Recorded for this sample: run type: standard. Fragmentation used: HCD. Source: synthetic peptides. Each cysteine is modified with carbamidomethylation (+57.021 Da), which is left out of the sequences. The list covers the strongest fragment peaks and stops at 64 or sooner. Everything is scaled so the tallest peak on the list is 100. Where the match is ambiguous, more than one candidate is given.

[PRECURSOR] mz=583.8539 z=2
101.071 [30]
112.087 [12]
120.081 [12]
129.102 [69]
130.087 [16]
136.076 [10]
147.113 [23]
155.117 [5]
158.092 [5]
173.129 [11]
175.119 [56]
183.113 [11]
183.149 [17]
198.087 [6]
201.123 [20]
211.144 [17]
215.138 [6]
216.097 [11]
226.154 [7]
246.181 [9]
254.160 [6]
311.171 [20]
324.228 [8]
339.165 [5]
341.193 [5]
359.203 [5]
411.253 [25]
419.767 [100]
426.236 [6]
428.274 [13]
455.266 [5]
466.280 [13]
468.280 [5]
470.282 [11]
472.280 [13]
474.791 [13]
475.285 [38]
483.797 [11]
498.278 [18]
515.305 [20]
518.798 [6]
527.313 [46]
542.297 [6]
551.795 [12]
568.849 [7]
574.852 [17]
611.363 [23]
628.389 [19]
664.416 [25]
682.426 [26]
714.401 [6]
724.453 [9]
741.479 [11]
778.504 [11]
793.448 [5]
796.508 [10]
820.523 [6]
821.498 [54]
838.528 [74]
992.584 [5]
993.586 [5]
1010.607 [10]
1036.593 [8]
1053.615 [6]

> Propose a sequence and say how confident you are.
- ISQPLLSPRR: 99%

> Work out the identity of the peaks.
| m/z | ion |
|---|---|
| 419.767 | y7++ |
| 838.528 | y7+ |
| 175.119 | y1+ |
| 821.498 | y7-NH3+ |
| 527.313 | y9++ |
| 475.285 | y8-NH3++ |
| 101.071 | immonium Q |
| 664.416 | int. PLLSPR |
| 611.363 | y5-NH3+ |
| 201.123 | b2+ |
| 515.305 | y4+ |
| 311.171 | b3-H2O+ |
| 628.389 | y5+ |
| 498.278 | y4-NH3+ |
| 574.852 | precursor-H2O++ |
| 211.144 | int. PL |
| 183.149 | int. PL-CO |
| 474.791 | y8-H2O++ |
| 428.274 | y3+ |
| 112.087 | immonium R-NH3 |
| 216.097 | int. SQ |
| 483.797 | y8++ |
| 741.479 | y6+ |
| 173.129 | a2+ |
| 183.113 | b2-H2O+ |
| 724.453 | y6-NH3+ |
| 1036.593 | y9-NH3+ |
| 324.228 | int. PLL |
| 198.087 | int. SQ-H2O |
| 1053.615 | y9+ |
| 820.523 | y7-H2O+ |
| 426.236 | b4+ |
| 518.798 | y9-NH3++ |
| 254.160 | int. PR |
| 993.586 | b9+ isotope |
| 992.584 | b9+ |
| 341.193 | int. SPR |
| 158.092 | y1-NH3+ |

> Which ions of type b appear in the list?
b2, b4 and b9.

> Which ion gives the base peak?
m/z 419.767 represents y7++, namely the last 7 residues (PLLSPRR), charge 2+.

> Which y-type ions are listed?
y1, y3, y4, y5, y6, y7, y8 and y9.